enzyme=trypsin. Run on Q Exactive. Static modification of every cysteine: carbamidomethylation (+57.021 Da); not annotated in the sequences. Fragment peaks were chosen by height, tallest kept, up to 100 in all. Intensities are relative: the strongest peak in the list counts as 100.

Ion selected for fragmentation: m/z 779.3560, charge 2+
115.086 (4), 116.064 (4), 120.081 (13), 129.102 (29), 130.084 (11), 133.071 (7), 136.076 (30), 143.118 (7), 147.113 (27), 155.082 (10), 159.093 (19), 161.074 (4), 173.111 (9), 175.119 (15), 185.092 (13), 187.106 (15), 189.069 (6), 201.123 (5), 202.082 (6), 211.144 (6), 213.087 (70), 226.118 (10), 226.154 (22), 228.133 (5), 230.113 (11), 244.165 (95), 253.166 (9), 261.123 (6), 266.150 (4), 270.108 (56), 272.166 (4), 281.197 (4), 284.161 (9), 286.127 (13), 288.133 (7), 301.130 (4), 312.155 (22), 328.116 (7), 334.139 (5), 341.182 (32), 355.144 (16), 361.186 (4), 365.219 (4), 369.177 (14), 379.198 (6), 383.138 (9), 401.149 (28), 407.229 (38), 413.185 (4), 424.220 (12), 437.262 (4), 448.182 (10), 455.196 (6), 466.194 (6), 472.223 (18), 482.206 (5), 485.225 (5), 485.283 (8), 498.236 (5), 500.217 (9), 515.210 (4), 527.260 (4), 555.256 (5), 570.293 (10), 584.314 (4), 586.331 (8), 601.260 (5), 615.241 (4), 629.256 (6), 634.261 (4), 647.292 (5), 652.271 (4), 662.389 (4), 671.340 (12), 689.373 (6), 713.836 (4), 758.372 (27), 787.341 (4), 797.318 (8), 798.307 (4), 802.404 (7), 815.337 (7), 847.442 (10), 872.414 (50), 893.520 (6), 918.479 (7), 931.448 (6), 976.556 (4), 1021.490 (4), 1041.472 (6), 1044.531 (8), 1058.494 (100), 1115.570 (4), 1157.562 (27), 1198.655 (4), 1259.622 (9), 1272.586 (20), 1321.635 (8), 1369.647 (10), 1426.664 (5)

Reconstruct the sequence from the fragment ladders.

Precursor (2+) at m/z 779.3560: neutral mass 1556.697 Da.

y series, read from the C-terminus, starting from water plus a proton (19.018):
y1 147.113: +128.095 = K
y2 244.165: +97.052 = P
y3 407.229: +163.064 = Y
y4 570.293: +163.064 = Y
y5 671.340: +101.047 = T
y6 758.372: +87.032 = S
y7 872.414: +114.042 = N
y8 1058.494: +186.080 = W
y9 1157.562: +99.068 = V
y10 1272.586: +115.024 = D
y11 1369.647: +97.061 = P
y12 1426.664: +57.017 = G
Remaining mass between the last y ion and MH+: 131.04 = M

b-ion ladder, read starting at the N-terminus, from a single proton (1.007):
b2 189.069: +188.062 = a mass that would fit G + M, or S + T
b4 401.149: +212.080 = a mass that would fit D + P
b5 500.217: +99.068 = V

Calculated mass 1556.697 Da; matched peptide MGPDVWNSTYYPK.

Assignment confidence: confident
Marked peaks: y1 147.113, y2 244.165, y3 407.229, y4 570.293, y5 671.340, y6 758.372, y7 872.414, y8 1058.494, y9 1157.562, y10 1272.586, y11 1369.647, y12 1426.664, y12++ 713.836, b2 189.069, b4 401.149, b5 500.217, y1-H2O 129.102, y1-NH3 130.084, y2-H2O 226.154, y8-NH3 1041.472, b4-H2O 383.138, b5-H2O 482.206, a2 161.074, a5 472.223, int. GP 155.082, int. PD-CO 185.092, int. NS 202.082, int. PD 213.087, int. YP 261.123, int. GPD 270.108, int. WN 301.130, int. PDV 312.155, int. GPDV 369.177, int. NSTY 466.194, int. PDVW 498.236, int. STYY 515.210, immonium Y 136.076, immonium W 159.093